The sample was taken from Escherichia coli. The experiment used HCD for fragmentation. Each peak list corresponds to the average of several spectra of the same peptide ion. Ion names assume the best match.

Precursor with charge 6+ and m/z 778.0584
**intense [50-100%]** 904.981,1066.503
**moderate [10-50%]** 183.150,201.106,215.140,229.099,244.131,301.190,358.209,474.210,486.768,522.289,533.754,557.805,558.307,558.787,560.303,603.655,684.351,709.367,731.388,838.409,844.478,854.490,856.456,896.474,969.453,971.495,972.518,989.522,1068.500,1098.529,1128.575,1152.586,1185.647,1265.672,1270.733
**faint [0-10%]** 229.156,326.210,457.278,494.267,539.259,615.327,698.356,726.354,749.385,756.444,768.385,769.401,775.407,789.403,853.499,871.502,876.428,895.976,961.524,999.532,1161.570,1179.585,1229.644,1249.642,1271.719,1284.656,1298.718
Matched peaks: 533.75 y9(2+); 539.26 y4; 709.37 y6; 838.41 y7; 1066.50 y9
Peptide matches:
1) LYYN[Deamidated]EDGIIPQLKAVADAEARLN[Deamidated]AQPHGASLYLPMEGLNSYR [low]